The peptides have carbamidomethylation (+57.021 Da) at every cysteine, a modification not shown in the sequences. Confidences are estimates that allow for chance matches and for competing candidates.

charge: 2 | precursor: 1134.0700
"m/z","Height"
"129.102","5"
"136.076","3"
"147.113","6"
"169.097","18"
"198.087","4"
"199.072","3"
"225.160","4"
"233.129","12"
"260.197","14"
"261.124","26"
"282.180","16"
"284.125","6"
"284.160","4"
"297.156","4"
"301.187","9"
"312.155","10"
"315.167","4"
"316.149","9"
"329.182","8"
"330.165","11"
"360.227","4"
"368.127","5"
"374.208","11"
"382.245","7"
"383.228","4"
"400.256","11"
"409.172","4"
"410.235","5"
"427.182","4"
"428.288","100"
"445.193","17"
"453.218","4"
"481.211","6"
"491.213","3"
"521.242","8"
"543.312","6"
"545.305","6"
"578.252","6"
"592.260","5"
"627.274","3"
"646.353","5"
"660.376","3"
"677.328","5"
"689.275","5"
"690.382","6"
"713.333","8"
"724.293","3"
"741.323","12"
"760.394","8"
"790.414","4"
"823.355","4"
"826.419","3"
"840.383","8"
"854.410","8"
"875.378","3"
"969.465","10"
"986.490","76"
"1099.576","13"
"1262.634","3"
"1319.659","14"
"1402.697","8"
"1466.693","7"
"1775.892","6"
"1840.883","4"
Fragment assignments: {"147.11": "y1", "360.23": "y3", "545.31": "y5", "646.35": "y6", "760.39": "y7", "986.49": "y9", "1099.58": "y10", "1262.63": "y11", "1319.66": "y12", "1466.69": "y13", "315.17": "b4", "969.47": "y9-17", "1402.70": "y13-64", "1775.89": "y16-64", "297.16": "b4-18", "129.10": "a2", "329.18": "int GTGL", "368.13": "int M[+15.9949]GY", "374.21": "int LPY", "481.21": "int YIM[+15.9949]G", "521.24": "int PYIM[+15.9949]", "627.27": "int PENTGQ", "741.32": "int PYIM[+15.9949]GY", "136.08": "imm(Y)"}
Peptide matches:
1) VGTGLPYIM[+15.9949]GYIPENTGQNVK (0.99)
Calculated monoisotopic mass: 2266.1304 Da
Precursor mass error: -2.2 ppm
Explained intensity: 38%
Backbone bonds with an ion: 11 of 20
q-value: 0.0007
Order taken from the database: V1-G4, L5-I8, P13-E14, G17-Q18, N19-V20

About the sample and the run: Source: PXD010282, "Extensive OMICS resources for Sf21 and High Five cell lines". The study's record names Spodoptera frugiperda and Trichoplusia ni. Sample conditions: strain: Sf21; material: cells; extract: tryptic peptides, high pH reversed-phase prefractionated; method: MaxQuant Andromeda peak list, HCD FTMS. Proteolysis was carried out with trypsin. The peak lists were processed by MaxQuant, which moves fragments of known charge to their 1+ m/z.